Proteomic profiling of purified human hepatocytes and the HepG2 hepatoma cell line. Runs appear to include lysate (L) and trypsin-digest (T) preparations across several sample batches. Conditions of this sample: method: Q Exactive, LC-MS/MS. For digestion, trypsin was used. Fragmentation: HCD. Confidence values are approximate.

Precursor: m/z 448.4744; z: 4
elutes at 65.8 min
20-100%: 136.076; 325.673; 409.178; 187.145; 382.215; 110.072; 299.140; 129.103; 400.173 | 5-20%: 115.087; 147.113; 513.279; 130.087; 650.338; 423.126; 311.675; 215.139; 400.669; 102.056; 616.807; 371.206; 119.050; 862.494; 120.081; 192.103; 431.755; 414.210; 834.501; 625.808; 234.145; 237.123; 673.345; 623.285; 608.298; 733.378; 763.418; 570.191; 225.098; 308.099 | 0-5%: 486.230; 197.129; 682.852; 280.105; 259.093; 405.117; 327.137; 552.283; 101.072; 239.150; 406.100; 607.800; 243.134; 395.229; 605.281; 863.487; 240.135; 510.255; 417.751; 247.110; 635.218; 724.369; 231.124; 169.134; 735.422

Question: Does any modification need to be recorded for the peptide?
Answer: Yes. Present: deamidation on N11.

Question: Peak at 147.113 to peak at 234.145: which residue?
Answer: Observed difference: 87.032. Matching residue: serine (S). Residue mass: 87.032.

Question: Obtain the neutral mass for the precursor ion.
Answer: The neutral mass is 1789.868 Da, from (m/z − 1.00728) × 4.

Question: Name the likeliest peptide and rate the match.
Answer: YYTLEEIQKHN[Deamidated]HSK
Estimated probability: 99%

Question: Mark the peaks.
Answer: [(101.072, "Q immonium"), (102.056, "E immonium"), (110.072, "H immonium"), (129.103, "y1-H2O"), (130.087, "y1-NH3"), (136.076, "Y immonium"), (147.113, "y1"), (234.145, "y2"), (299.140, "a2"), (327.137, "b2"), (371.206, "y3"), (486.230, "y4"), (552.283, "y9-H2O 2+"), (605.281, "y5-H2O"), (616.807, "y10-H2O 2+"), (623.285, "y5"), (625.808, "y10 2+"), (673.345, "y11-H2O 2+"), (724.369, "y12-NH3 2+"), (733.378, "y6-H2O")]

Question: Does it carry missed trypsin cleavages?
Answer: n = 1; after K9.

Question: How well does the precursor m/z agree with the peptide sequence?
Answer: By calculation the m/z is 448.4732, which means an error of +2.8 ppm.

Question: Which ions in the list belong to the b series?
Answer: b2.

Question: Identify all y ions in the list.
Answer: y1, y2, y3, y4, y5 and y10.